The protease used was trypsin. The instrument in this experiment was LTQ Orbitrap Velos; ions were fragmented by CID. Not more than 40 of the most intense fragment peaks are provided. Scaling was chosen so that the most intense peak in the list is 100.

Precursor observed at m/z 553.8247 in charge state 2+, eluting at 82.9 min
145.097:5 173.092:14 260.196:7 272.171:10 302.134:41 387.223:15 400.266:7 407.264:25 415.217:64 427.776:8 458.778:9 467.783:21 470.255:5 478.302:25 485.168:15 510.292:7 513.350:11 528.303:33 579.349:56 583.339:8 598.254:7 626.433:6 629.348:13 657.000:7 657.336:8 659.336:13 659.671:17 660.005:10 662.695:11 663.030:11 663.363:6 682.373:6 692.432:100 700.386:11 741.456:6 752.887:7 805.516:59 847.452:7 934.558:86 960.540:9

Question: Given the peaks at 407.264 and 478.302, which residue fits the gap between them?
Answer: Peak-to-peak difference 71.038; matches alanine (A), residue mass 71.037.

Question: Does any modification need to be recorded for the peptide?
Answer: No, there is none to report.

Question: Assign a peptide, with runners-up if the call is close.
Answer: TAEIITAFLK - very strong

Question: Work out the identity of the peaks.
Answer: 145.097 [a2+], 173.092 [b2+], 260.196 [y2+], 302.134 [b3+], 387.223 [a4+], 407.264 [y3+], 415.217 [b4+], 458.778 [y8-H2O++], 467.783 [y8++], 478.302 [y4+], 510.292 [b5-H2O+], 528.303 [b5+], 579.349 [y5+], 629.348 [b6+], 682.373 [b7-H2O+], 692.432 [y6+], 700.386 [b7+], 805.516 [y7+], 847.452 [b8+], 934.558 [y8+], 960.540 [b9+]

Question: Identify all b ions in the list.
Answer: b2, b3, b4, b5, b6, b7, b8 and b9.

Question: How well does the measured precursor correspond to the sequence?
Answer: Referenced to the computed m/z of 553.8264, the error is -3.1 ppm.

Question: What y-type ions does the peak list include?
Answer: y2, y3, y4, y5, y6, y7 and y8.

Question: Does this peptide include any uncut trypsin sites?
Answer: No site was missed.